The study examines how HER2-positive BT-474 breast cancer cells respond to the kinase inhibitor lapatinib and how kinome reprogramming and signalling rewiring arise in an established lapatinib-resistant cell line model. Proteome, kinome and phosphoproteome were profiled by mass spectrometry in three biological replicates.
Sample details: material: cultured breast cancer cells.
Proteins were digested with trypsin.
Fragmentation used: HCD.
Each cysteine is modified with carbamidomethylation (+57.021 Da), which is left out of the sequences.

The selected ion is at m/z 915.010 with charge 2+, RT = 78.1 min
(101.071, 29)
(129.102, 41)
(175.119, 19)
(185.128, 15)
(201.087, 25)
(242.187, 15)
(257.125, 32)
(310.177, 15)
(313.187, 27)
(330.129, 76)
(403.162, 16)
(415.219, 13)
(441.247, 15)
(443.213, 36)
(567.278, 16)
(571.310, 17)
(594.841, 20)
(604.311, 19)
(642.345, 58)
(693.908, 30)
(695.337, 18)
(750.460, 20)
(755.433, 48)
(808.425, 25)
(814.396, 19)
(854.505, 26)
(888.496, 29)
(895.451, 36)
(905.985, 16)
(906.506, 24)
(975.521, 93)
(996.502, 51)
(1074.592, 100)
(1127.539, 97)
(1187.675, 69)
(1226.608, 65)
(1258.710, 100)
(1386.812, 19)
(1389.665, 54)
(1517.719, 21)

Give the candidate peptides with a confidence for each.
AEELKAIVSSSNQALLR
Probability correct: 99%

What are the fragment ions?
175.119 = y1+ +R, 888.496 = y8+, 975.521 = y9+ +S, 1074.592 = y10+ +V, 1187.675 = y11+ +I, 1258.710 = y12+ +A, 1386.812 = y13+ +K, 693.908 = y13++, 750.460 = y14++ +L, 201.087 = b2+ +AE, 330.129 = b3+ +E, 443.213 = b4+ +L, 571.310 = b5+ +K, 642.345 = b6+ +A, 755.433 = b7+ +I, 854.505 = b8+ +V, 415.219 = a4+, 906.506 = precursor-NH3++, 185.128 = int(AI), 242.187 = int(LK), 313.187 = int(QAL), 101.071 = immonium Q

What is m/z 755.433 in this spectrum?
m/z 755.433, ion b7+, the first 7 residues (AEELKAI), charge 1+.